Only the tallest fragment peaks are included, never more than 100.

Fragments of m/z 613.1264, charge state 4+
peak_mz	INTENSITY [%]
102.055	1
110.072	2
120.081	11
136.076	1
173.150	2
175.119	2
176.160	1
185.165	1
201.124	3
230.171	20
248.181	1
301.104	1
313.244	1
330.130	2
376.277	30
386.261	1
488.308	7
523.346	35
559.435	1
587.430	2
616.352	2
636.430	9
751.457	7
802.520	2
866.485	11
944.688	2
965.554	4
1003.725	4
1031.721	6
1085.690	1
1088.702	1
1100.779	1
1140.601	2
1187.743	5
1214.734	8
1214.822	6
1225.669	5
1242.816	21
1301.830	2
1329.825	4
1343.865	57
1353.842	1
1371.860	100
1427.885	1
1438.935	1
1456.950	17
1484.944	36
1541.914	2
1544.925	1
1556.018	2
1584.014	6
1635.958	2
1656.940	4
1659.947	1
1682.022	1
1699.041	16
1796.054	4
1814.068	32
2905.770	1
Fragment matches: [(376.277, "y1"), (523.346, "y2"), (636.430, "y3"), (751.457, "y4"), (866.485, "y5"), (965.554, "y6"), (587.430, "b1"), (944.688, "b2"), (1031.721, "b3"), (1242.816, "b5"), (1371.860, "b6"), (1484.944, "b7"), (1584.014, "b8"), (1699.041, "b9"), (1814.068, "b10"), (1353.842, "b6-H2O"), (1682.022, "b9-NH3"), (1796.054, "b10-H2O"), (559.435, "a1"), (1003.725, "a3"), (1214.822, "a5"), (1343.865, "a6"), (1456.950, "a7"), (1556.018, "a8"), (330.130, "internal-VDD"), (102.055, "imm(E)"), (120.081, "imm(F)"), (230.171, "tag ion")]
Top hit: [+229.1629]-K[+229.1629]K[+229.1629]SPNELVDDLFK[+229.1629]
Conf.: near certain
PTMs: a TMT 6/10/11-plex tag on the N-terminus, a TMT 6/10/11-plex tag on K1, a TMT 6/10/11-plex tag on K2 and a TMT 6/10/11-plex tag on K13; Elemental formula: C101[13C]16H193N21[15N]4O30; Mass error: +0.1 ppm; Matched intensity: 86%; Bonds covered: 11 of 12; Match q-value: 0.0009; Neutral mass: 2448.476 Da; Residues whose order the peaks leave open: P4-N5

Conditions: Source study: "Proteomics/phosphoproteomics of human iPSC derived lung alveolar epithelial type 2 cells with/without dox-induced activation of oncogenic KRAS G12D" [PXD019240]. Organism of origin: Homo sapiens. The sample: strain: iPSC line with NKX2-1 GFP and SFTPC tdTomato reporters; material: iPSC-derived alveolar epithelial type 2 cells; genotype: doxycycline-inducible KRAS G12D in AAVS1; extract: whole proteome; tmt mix: doxycycline vs vehicle. Cleaved with trypsin. Recorded on Q Exactive HF-X. Charge deconvolution was applied to those fragments whose charge was readable.